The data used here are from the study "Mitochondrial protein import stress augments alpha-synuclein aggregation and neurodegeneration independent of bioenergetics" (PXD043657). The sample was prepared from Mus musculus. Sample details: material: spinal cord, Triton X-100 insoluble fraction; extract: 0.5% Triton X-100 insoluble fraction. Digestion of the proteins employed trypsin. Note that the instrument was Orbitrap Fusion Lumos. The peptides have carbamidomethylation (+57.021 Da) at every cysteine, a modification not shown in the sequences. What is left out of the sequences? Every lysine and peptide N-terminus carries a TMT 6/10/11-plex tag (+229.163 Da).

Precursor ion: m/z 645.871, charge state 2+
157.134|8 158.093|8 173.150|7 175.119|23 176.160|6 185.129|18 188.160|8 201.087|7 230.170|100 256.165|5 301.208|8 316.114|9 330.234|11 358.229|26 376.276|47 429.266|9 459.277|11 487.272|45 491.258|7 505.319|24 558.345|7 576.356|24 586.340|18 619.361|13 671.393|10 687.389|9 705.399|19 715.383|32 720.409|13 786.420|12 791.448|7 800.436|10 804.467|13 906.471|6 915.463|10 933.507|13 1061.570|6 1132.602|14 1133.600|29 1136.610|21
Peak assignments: 376.276 [y1 +K], 505.319 [y2 +E], 576.356 [y3 +A], 705.399 [y4 +E], 804.467 [y5 +V], 933.507 [y6 +E], 358.229 [b1 +Q], 487.272 [b2 +E], 586.340 [b3 +V], 715.383 [b4 +E], 786.420 [b5 +A], 915.463 [b6 +E], 687.389 [y4-H2O], 330.234 [a1], 459.277 [a2], 558.345 [a3], 201.087 [int(EA)], 230.170 [tag ion]
Leading candidate: QEVEAEK 0.99
Chemical formula: C50[13C]8H97N11[15N]2O19
Theoretical neutral mass: 1289.7233 Da
Intensity explained: 64%
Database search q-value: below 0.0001
Protein match: Pleckstrin homology domain-containing family A member 6 (Plekha6, Q7TQG1)
Location: 879-885
Species: Mus musculus
Order not fixed by the main ion series: none